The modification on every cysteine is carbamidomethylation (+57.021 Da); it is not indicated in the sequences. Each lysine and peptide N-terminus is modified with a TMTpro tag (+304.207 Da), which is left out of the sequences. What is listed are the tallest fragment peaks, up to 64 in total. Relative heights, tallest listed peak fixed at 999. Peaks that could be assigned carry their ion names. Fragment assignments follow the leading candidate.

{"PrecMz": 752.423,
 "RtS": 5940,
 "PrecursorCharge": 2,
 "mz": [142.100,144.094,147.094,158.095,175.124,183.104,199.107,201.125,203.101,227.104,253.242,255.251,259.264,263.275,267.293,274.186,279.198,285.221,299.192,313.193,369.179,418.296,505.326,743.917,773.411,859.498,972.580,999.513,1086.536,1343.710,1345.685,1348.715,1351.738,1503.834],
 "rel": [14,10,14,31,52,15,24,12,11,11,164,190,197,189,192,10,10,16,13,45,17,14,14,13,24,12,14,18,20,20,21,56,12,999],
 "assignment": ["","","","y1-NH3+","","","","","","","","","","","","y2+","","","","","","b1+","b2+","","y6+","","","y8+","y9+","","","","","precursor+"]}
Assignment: LSPEQLEEVR, 90%
Modifications: only the fixed ones; Chemical formula: C59[13C]7H111N15[15N]2O22; Calculated mass: 1502.8265 Da; Explained intensity: 46%; Precursor neutral mass: 1502.831 Da; Order taken from the database: P3-E4, Q5-E8, V9-R10

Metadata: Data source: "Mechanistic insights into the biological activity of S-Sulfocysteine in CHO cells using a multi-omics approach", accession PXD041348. The analysed material came from Cricetulus griseus. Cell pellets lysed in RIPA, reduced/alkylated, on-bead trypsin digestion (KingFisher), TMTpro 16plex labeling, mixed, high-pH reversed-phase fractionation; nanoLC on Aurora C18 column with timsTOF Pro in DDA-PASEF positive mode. Sample conditions: run type: fraction series; strain: CHO-K1 GS; material: cells; extract: tryptic peptides, high pH reversed-phase fraction; fraction: fraction 1. Digestion was done with trypsin. Spectra were acquired on timsTOF Pro.